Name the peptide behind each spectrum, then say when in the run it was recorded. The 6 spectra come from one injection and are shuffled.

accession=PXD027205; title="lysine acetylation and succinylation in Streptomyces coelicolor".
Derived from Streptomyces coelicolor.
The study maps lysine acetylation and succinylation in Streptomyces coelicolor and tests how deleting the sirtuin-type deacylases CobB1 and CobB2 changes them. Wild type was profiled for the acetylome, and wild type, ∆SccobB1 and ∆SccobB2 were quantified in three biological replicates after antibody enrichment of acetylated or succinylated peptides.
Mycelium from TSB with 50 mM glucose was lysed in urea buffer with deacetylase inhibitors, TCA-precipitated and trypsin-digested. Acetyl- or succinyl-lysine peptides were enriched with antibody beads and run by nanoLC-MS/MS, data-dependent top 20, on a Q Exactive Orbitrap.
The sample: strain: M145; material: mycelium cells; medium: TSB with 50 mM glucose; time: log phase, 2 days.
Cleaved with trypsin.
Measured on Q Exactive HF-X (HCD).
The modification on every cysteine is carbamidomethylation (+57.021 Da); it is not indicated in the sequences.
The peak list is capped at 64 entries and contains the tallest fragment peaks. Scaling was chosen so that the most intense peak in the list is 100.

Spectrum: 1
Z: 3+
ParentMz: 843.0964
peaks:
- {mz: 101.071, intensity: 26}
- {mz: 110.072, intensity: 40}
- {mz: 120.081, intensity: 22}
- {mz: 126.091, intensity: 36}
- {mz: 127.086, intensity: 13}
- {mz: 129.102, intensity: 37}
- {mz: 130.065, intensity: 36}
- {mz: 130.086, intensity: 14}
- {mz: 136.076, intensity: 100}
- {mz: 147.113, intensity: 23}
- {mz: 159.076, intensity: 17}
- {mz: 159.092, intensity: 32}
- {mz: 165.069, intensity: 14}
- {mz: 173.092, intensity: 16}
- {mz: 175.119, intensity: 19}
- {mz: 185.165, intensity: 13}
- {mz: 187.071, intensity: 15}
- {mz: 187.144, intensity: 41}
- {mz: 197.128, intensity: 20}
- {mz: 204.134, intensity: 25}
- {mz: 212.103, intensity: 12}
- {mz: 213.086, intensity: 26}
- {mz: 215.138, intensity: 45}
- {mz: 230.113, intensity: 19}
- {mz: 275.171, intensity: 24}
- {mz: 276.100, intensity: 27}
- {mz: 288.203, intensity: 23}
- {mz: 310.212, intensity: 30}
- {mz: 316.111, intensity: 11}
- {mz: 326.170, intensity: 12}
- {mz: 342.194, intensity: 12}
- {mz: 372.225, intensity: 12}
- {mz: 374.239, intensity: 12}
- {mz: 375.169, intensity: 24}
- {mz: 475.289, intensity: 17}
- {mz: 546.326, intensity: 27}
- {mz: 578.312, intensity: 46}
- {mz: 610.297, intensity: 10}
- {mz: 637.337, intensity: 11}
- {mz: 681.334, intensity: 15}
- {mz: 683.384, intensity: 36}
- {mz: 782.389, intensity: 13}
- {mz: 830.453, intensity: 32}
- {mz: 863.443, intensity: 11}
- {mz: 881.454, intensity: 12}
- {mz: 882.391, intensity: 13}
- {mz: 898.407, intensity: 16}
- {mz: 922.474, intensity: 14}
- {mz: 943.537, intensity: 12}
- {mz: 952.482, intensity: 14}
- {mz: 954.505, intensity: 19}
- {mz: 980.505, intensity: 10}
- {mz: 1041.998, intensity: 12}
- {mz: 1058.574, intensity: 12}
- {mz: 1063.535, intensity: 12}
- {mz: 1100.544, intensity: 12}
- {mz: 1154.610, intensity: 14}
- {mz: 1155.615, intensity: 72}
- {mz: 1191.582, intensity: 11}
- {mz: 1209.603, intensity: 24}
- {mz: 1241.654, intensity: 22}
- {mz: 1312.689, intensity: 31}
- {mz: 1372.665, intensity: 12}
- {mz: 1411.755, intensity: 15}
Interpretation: LTIWGNHSATQYPDIFHATVAGK
ID confidence: very strong, 99%
Alternatives: -
Annotated peaks: {"101.071": "imm. Q", "110.072": "imm. H", "120.081": "imm. F", "129.102": "y1-H2O", "130.086": "y1-NH3", "136.076": "imm. Y", "147.113": "y1", "159.076": "int SA", "159.092": "imm. W", "173.092": "int AT", "187.144": "a2", "197.128": "b2-H2O", "204.134": "y2", "212.103": "int TQ-H2O", "213.086": "int PD", "215.138": "b2", "230.113": "int TQ", "275.171": "y3", "310.212": "b3-H2O", "326.170": "int PDI", "342.194": "y7++", "374.239": "y4", "475.289": "y5", "546.326": "y6", "578.312": "y11++", "610.297": "int PDIFH", "681.334": "int PDIFHA", "683.384": "y7", "830.453": "y8", "943.537": "y9", "980.505": "b9", "1058.574": "y10", "1063.535": "b10-H2O", "1100.544": "y20++", "1155.615": "y11", "1191.582": "b11-H2O", "1209.603": "b11", "1372.665": "b12"}
RT: 33.6 min

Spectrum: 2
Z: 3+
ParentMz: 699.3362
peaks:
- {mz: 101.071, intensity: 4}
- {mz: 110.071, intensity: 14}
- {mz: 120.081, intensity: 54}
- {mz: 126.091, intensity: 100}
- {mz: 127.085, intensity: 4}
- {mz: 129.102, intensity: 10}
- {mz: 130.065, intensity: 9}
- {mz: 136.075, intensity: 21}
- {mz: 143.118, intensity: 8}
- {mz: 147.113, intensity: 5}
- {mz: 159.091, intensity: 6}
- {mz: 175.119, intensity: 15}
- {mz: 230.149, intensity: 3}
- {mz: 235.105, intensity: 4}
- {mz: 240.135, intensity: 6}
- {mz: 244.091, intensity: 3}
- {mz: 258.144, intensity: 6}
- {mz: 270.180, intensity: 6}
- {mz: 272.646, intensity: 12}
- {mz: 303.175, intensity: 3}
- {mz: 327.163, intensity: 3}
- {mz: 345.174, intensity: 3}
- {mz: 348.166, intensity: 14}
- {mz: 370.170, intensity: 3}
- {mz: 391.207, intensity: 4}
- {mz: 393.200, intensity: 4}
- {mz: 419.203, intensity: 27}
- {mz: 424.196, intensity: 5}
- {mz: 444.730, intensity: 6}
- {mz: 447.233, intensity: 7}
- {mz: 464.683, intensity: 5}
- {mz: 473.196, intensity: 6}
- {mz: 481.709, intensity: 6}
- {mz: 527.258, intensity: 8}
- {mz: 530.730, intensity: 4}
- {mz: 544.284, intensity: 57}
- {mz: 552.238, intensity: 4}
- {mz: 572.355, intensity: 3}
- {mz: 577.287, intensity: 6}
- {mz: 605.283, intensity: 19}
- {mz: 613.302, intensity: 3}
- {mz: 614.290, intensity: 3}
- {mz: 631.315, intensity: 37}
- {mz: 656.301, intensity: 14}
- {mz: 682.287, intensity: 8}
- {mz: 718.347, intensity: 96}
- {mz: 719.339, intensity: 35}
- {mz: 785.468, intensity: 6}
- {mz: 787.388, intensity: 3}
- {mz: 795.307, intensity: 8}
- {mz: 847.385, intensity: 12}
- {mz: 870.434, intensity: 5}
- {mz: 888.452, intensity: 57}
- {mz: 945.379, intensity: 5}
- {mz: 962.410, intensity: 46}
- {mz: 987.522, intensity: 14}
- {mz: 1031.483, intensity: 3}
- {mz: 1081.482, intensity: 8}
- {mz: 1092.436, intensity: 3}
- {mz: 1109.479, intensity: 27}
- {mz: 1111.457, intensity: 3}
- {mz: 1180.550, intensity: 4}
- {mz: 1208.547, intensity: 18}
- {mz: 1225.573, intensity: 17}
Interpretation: (pyro)-QVHAWNQDFVK(ac)SSPSGQR
ID confidence: very strong, 99%
Alternatives: -
Annotated peaks: {"101.071": "imm. Q", "110.071": "imm. H", "120.081": "imm. F", "126.091": "imm. K(ac)-NH3", "143.118": "imm. K(ac)", "159.091": "imm. W", "175.119": "y1", "230.149": "int K(ac)S-CO", "240.135": "int K(ac)S-H2O", "244.091": "int QD", "258.144": "int K(ac)S", "270.180": "int VK(ac)", "272.646": "y5++", "303.175": "y2", "345.174": "int K(ac)SS", "348.166": "b3", "370.170": "int PSGQ", "391.207": "a4", "419.203": "b4", "424.196": "b7++", "444.730": "y8++", "447.233": "y4", "473.196": "b8-NH3++", "481.709": "b8++", "527.258": "y5-NH3", "544.284": "y5", "577.287": "a5", "605.283": "b5", "613.302": "y6-H2O", "614.290": "y6-NH3", "631.315": "y6", "718.347": "y7", "847.385": "b7", "870.434": "y8-H2O", "888.452": "y8", "945.379": "b8-NH3", "962.410": "b8", "987.522": "y9", "1081.482": "a9", "1109.479": "b9", "1180.550": "a10", "1208.547": "b10"}
RT: 23.7 min

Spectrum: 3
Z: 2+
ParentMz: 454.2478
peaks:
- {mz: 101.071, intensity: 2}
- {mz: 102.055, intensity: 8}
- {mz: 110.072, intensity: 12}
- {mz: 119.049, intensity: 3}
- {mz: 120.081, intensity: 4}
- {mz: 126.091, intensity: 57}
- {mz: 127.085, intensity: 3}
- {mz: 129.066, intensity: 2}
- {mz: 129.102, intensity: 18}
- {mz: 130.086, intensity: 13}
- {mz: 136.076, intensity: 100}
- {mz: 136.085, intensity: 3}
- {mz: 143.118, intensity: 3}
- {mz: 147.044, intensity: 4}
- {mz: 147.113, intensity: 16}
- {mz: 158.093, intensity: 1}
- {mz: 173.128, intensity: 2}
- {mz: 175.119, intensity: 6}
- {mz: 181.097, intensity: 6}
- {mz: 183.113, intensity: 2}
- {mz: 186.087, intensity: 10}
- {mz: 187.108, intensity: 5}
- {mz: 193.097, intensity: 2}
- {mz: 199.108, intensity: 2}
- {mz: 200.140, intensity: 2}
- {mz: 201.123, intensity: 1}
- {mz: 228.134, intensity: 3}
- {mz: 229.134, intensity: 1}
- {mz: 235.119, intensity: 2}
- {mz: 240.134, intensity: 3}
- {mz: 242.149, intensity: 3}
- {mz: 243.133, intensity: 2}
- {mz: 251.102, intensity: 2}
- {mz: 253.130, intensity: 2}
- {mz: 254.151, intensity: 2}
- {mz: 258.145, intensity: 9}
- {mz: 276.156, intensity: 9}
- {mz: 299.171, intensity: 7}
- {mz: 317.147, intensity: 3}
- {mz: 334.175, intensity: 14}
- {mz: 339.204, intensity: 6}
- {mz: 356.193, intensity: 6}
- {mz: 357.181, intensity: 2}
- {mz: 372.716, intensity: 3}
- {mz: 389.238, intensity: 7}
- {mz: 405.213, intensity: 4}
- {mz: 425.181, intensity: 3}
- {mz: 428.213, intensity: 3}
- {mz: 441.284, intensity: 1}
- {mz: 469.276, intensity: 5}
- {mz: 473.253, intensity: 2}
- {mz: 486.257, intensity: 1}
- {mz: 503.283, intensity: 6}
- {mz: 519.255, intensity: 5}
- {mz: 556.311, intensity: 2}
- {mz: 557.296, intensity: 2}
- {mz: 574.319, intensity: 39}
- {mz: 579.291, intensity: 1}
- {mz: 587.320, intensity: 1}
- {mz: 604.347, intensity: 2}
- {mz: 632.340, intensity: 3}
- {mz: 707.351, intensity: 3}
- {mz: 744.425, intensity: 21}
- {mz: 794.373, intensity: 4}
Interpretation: YK(ac)ANLEK
ID confidence: very strong, 99%
Alternatives: -
Annotated peaks: {"102.055": "imm. E", "126.091": "imm. K(ac)-NH3", "129.102": "y1-H2O", "130.086": "y1-NH3", "136.076": "imm. Y", "143.118": "imm. K(ac)", "147.113": "y1", "158.093": "int AN-CO", "186.087": "int AN", "200.140": "int NL-CO", "228.134": "int NL", "242.149": "int K(ac)A", "243.133": "int LE", "258.145": "y2-H2O", "276.156": "y2", "299.171": "int ANL", "317.147": "b2-NH3", "334.175": "b2", "356.193": "int K(ac)AN", "372.716": "y6++", "389.238": "y3", "405.213": "b3", "428.213": "int ANLE", "469.276": "int K(ac)ANL", "486.257": "y4-NH3", "503.283": "y4", "519.255": "b4", "556.311": "y5-H2O", "557.296": "y5-NH3", "574.319": "y5", "604.347": "a5", "632.340": "b5", "744.425": "y6"}
RT: 5.8 min

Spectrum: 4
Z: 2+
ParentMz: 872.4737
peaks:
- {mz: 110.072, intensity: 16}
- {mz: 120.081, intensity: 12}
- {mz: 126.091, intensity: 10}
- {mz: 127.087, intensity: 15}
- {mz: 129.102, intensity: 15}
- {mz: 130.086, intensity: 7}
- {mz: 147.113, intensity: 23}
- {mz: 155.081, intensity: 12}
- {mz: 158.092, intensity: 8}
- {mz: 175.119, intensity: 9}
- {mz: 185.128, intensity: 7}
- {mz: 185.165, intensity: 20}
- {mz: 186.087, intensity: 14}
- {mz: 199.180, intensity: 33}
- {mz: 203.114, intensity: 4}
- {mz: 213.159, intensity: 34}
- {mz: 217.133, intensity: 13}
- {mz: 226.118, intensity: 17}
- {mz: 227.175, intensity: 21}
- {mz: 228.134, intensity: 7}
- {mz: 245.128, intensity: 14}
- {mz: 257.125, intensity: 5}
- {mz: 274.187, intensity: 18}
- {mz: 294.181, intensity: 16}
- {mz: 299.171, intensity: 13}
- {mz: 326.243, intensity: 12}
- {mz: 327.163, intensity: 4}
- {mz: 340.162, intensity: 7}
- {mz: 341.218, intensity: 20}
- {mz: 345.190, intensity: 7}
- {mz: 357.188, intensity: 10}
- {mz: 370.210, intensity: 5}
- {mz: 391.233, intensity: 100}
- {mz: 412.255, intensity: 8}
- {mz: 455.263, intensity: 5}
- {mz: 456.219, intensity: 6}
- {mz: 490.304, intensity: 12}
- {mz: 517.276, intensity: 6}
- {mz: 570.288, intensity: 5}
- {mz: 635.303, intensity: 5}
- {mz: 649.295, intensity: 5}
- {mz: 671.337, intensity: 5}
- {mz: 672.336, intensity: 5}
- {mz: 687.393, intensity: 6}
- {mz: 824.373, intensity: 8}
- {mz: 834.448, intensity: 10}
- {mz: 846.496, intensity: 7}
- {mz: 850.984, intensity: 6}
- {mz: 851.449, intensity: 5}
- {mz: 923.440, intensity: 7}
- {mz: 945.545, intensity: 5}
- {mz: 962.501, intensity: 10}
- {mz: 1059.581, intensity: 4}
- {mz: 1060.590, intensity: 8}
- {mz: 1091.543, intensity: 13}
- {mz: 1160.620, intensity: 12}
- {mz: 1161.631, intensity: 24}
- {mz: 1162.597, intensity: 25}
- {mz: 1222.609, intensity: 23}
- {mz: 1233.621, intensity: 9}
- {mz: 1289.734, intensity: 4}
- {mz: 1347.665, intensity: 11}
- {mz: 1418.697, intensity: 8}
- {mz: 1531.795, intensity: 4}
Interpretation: IVLANAAEQFK(ac)QDVR
ID confidence: very strong, 99%
Alternatives: -
Annotated peaks: {"120.081": "imm. F", "126.091": "imm. K(ac)-NH3", "158.092": "y1-NH3", "175.119": "y1", "185.165": "a2", "213.159": "b2", "257.125": "int ANA", "274.187": "y2", "299.171": "int LAN", "326.243": "b3", "370.210": "int LANA", "517.276": "y4", "834.448": "y6", "962.501": "y7", "1091.543": "y8", "1162.597": "y9", "1233.621": "y10", "1347.665": "y11", "1418.697": "y12", "1531.795": "y13"}
RT: 35.1 min

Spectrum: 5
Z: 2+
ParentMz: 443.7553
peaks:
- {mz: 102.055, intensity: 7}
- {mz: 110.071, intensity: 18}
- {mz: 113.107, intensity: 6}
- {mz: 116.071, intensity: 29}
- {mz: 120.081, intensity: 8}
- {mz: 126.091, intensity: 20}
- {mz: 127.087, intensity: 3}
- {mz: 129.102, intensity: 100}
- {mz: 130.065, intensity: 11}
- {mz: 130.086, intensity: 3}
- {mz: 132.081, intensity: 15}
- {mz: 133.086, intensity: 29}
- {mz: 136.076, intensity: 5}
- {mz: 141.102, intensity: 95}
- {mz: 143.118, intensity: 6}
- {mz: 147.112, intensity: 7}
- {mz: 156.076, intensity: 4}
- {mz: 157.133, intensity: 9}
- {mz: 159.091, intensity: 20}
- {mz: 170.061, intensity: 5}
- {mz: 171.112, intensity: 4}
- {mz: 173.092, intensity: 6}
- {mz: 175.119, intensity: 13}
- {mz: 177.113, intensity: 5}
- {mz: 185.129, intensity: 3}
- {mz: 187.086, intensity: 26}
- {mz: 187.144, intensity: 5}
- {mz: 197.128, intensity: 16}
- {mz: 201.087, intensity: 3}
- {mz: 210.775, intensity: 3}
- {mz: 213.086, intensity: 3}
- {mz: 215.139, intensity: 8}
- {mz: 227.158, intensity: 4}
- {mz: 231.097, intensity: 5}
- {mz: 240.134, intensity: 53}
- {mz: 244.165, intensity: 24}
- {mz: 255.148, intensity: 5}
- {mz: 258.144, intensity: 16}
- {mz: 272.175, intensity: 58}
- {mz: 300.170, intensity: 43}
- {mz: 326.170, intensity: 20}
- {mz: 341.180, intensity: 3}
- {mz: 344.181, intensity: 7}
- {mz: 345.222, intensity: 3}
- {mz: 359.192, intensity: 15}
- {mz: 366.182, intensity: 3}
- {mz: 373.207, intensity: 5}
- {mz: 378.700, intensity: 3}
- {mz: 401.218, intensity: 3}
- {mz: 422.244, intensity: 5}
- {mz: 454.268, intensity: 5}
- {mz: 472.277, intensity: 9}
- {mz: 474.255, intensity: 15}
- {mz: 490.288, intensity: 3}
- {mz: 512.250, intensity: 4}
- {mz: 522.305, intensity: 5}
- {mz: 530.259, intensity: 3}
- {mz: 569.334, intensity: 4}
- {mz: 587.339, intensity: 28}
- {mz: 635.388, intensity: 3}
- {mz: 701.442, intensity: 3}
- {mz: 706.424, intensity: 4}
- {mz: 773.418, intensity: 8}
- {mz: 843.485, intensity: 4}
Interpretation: LWLTEKP
ID confidence: very strong, 99%
Alternatives: -
Annotated peaks: {"102.055": "imm. E", "116.071": "y1", "159.091": "imm. W", "244.165": "y2", "272.175": "a2", "300.170": "b2", "326.170": "int LTE-H2O", "341.180": "int TEK-H2O", "344.181": "int LTE", "359.192": "int TEK", "373.207": "y3", "378.700": "y6-NH3++", "401.218": "int WLT", "472.277": "int LTEK", "474.255": "y4", "530.259": "int WLTE", "569.334": "y5-H2O", "587.339": "y5", "773.418": "y6"}
RT: 21.5 min

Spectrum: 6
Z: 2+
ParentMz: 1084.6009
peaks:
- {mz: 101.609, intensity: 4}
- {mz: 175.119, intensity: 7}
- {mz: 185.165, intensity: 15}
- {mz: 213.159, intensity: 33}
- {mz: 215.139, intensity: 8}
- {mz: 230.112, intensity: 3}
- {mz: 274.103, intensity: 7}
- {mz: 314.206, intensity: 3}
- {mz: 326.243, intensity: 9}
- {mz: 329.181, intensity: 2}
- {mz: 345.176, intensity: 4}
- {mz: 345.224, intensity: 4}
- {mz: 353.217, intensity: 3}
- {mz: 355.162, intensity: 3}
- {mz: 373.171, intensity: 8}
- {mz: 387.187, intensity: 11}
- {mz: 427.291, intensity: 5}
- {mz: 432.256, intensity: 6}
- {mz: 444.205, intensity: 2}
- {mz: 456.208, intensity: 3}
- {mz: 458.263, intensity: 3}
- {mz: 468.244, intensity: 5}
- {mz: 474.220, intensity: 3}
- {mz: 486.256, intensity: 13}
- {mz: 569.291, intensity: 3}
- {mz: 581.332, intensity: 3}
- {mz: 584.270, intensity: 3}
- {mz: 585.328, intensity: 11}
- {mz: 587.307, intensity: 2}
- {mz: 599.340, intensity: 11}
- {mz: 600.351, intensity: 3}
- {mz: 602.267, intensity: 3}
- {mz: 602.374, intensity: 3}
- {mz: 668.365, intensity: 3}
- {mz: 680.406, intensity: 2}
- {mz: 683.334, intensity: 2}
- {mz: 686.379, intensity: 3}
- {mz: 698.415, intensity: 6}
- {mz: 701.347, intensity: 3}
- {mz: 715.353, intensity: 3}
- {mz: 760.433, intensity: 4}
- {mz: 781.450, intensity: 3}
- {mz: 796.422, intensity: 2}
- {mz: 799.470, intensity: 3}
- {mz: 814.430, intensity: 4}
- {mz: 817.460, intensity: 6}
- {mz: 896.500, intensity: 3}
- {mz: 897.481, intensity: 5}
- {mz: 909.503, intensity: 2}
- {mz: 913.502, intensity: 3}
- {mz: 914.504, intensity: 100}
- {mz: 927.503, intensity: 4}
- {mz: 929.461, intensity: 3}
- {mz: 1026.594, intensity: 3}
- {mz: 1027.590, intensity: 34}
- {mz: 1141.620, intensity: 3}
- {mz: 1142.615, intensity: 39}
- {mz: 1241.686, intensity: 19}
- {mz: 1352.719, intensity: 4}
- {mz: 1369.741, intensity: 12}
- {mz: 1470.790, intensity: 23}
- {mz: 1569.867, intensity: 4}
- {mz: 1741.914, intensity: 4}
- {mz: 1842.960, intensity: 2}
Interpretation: IVITGDVTQVDLPGGTK(ac)SGLR
ID confidence: very strong, 99%
Alternatives: -
Annotated peaks: {"175.119": "y1", "185.165": "a2", "213.159": "b2", "215.139": "int IT", "230.112": "int TQ", "274.103": "int TGD", "314.206": "int VIT", "326.243": "b3", "329.181": "int VTQ", "345.224": "y3", "373.171": "int TGDV", "387.187": "int ITGD", "427.291": "b4", "432.256": "y4", "581.332": "b6-H2O", "585.328": "y5-NH3", "599.340": "b6", "680.406": "b7-H2O", "686.379": "y6-NH3", "698.415": "b7", "760.433": "y7", "781.450": "b8-H2O", "817.460": "y8", "896.500": "y9-H2O", "897.481": "y9-NH3", "909.503": "b9-H2O", "914.504": "y9", "927.503": "b9", "1026.594": "b10", "1027.590": "y10", "1141.620": "b11", "1142.615": "y11", "1241.686": "y12", "1352.719": "y13-NH3", "1369.741": "y13", "1470.790": "y14", "1569.867": "y15", "1741.914": "y17", "1842.960": "y18"}
RT: 33.8 min